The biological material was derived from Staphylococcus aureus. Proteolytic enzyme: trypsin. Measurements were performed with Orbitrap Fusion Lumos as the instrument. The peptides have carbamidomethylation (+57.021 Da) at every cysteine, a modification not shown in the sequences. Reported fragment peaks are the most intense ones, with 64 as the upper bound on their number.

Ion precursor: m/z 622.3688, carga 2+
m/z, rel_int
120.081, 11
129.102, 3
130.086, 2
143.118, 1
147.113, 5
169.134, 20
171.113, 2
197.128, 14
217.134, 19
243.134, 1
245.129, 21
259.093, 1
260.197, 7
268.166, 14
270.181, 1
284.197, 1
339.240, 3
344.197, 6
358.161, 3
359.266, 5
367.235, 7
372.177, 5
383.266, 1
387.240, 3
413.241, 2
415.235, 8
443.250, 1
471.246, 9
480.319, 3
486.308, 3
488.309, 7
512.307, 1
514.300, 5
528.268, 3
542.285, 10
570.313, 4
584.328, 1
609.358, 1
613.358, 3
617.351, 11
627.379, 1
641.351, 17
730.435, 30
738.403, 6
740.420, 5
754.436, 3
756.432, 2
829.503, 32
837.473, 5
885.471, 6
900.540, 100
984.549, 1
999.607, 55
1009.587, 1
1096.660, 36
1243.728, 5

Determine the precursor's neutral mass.
1242.723 Da, where the mass equals 2 times (m/z − 1.00728).

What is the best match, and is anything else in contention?
1. FPVAVIEEVLK | 99%

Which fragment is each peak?
F immonium 120.081
y1-H2O 129.102
y1-NH3 130.086
internal VA-CO 143.118
y1 147.113
internal PV-CO 169.134
internal VA 171.113
internal PV 197.128
a2 217.134
internal IE 243.134
b2 245.129
internal EE 259.093
y2 260.197
internal PVA 268.166
internal VAV 270.181
internal AVI 284.197
b3 344.197
internal EEV 358.161
y3 359.266
internal PVAV 367.235
internal IEE 372.177
internal VAVI 383.266
a4 387.240
internal AVIE 413.241
b4 415.235
internal VIEE 471.246
internal PVAVI 480.319
a5 486.308
y4 488.309
b5 514.300
internal PVAVIE 609.358
p-H2O^2 613.358
y5 617.351
y6 730.435
b7 756.432
y7 829.503
b8 885.471
y8 900.540
b9 984.549
y9 999.607
y10 1096.660
p 1243.728

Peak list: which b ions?
b2, b3, b4, b5, b7, b8 and b9.

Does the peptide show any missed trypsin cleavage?
It has none.